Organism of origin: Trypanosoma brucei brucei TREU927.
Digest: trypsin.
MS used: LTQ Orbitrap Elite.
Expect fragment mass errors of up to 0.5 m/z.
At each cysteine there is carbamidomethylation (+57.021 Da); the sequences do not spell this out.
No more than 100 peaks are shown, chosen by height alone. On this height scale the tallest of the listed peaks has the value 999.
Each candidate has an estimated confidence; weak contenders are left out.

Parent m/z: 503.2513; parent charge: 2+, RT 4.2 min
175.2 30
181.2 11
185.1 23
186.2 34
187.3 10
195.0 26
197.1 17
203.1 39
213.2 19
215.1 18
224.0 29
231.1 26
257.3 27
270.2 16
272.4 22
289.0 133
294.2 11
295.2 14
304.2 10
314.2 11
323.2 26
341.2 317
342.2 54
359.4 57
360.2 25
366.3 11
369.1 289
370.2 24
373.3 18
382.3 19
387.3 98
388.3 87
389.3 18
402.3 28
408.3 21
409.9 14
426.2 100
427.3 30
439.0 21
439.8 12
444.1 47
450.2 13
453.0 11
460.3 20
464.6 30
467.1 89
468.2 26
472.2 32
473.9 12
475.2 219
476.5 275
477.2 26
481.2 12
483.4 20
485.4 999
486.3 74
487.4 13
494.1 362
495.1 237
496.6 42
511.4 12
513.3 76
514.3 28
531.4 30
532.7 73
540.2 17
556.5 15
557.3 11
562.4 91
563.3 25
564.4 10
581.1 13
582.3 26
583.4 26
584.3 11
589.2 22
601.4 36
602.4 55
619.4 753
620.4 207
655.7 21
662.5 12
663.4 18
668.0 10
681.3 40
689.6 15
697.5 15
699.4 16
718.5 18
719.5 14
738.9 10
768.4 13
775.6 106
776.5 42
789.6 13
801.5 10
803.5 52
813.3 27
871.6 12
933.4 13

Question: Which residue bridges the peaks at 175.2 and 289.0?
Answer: The interval measures 113.8 and matches asparagine (N), residue mass 114.0.

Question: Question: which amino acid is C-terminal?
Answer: R (arginine).

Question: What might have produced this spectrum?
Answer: ETGVGSSVNR
Est. probability: 99%

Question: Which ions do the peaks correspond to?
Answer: 175.2 y1; 289.0 y2; 475.2 y4; 562.4 y5; 619.4 y6; 775.6 y8; 231.1 b2; 387.3 b4; 531.4 b6; 602.4 y6-NH3; 369.1 b4-H2O; 426.2 b5-H2O; 513.3 b6-H2O; 813.3 b9-H2O; 203.1 a2; 803.5 a9; 494.1 prec-H2O++; 427.3 b5-H2O iso1; 514.3 b6-H2O iso1; 563.3 y5 iso1; 620.4 y6 iso1; 776.5 y8 iso1

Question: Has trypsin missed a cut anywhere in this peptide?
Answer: It has none.

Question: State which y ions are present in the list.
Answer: y1, y2, y4, y5, y6 and y8.

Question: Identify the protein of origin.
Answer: Uncharacterized protein (Tb11.18.0007, Q386T7), residues 376 to 385.

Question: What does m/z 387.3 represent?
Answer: m/z 387.3 is labelled b4, which refers to the first 4 residues (ETGV), charge 1+.